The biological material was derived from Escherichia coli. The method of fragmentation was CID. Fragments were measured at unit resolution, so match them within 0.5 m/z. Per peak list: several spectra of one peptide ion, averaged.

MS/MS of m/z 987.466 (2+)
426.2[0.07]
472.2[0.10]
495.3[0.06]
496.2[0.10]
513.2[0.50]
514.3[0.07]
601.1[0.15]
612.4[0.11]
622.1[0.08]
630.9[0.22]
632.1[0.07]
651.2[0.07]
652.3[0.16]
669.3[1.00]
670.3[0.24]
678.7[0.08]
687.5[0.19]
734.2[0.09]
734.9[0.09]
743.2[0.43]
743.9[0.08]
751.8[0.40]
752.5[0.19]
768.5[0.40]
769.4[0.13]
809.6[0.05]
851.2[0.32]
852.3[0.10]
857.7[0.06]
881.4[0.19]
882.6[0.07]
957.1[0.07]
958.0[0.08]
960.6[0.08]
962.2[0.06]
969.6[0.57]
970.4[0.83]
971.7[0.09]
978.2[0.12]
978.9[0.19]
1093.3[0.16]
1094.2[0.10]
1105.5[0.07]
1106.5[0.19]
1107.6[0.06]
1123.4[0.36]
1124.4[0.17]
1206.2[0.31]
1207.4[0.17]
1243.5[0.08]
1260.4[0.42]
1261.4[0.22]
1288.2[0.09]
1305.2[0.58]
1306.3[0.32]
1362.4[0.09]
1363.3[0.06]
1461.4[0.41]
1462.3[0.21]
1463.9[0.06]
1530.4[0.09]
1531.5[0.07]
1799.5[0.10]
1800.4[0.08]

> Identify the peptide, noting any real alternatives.
Q(pyro)MNDEIHQNLVGVSNHR, confident

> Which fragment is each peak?
426.2 (y3), 472.2 (b4), 513.2 (y4), 514.3 (y4 M+1), 601.1 (b5), 612.4 (y5), 630.9 (y11(2+)), 651.2 (y6-H2O), 669.3 (y6), 670.3 (y6 M+1), 687.5 (y12(2+)), 751.8 (y13(2+)), 768.5 (y7), 769.4 (y7 M+1), 809.6 (y14(2+)), 851.2 (b7), 852.3 (b7 M+1), 881.4 (y8), 882.6 (y8 M+1), 962.2 (b8-NH3), 978.2 (precursor-H2O(2+)), 1093.3 (b9), 1094.2 (b9 M+1), 1105.5 (y10-H2O), 1106.5 (y10-NH3), 1107.6 (y10-NH3 M+1), 1123.4 (y10), 1124.4 (y10 M+1), 1206.2 (b10), 1243.5 (y11-NH3), 1260.4 (y11), 1261.4 (y11 M+1), 1305.2 (b11), 1306.3 (b11 M+1), 1362.4 (b12), 1363.3 (b12 M+1), 1461.4 (b13), 1462.3 (b13 M+1), 1530.4 (b14-H2O), 1799.5 (b16), 1800.4 (b16 M+1)

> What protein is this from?
Pyruvate formate-lyase 1-activating enzyme (pflA, P0A9N4), residues 133 to 149.

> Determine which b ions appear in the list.
b4, b5, b7, b9, b10, b11, b12, b13 and b16.

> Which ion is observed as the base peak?
m/z: 669.3 | Ion: y6 | Description: the last 6 residues (GVSNHR), charge 1+

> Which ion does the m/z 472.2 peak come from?
m/z 472.2: b4, the first 4 residues (QMND), charge 1+.